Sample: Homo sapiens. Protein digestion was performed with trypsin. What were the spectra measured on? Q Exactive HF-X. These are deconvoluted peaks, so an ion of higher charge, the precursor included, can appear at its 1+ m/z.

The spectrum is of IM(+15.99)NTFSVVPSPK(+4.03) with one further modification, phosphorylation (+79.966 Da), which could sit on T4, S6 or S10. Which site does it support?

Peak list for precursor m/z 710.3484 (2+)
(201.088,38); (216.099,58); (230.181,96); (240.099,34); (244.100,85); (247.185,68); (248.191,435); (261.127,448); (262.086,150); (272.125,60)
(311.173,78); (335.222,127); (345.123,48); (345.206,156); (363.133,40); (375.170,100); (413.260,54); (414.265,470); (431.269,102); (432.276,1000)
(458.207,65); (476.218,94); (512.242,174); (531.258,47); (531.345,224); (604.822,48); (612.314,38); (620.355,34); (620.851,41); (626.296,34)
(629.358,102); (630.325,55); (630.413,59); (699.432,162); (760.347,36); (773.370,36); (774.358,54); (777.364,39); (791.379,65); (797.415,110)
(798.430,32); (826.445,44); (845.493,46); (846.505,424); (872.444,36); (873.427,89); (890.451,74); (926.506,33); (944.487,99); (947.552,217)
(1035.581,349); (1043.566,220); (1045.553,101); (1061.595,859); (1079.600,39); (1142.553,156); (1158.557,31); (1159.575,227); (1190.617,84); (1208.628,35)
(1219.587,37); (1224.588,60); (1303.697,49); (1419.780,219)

Modification at S6 explains b4 at 476.218, y7 at 797.415 and y8 at 944.487; modification at T4 does not. Compatible with y3 at 335.222, y4 at 432.276 and y5 at 531.345: S6. Not compatible: S10. The site is S6, and the peptide is written IM(+15.99)NTFS(+79.97)VVPSPK(+4.03).

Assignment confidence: 99%
Assigned peaks:
int. NT: 216.099
y2-H2O: 230.181
y2: 248.191
b2: 261.127
int. M(+15.99)N: 262.086
b3-CH4SO: 311.173
y3: 335.222
int. M(+15.99)NT-H2O: 345.123
int. M(+15.99)NT: 363.133
b3: 375.170
y4-H2O: 414.265
y4: 432.276
b4-H2O: 458.207
b4: 476.218
y5: 531.345
y11-H3PO4²⁺: 604.822
y6: 630.413
y7-H3PO4: 699.432
b7-H3PO4: 791.379
y7: 797.415
y7 iso1: 798.430
y8-H3PO4: 846.505
b8-H3PO4: 890.451
y8: 944.487
y9-H3PO4: 947.552
y10-H3PO4: 1061.595
y10-NH3: 1142.553
y10: 1159.575
y11-H3PO4: 1208.628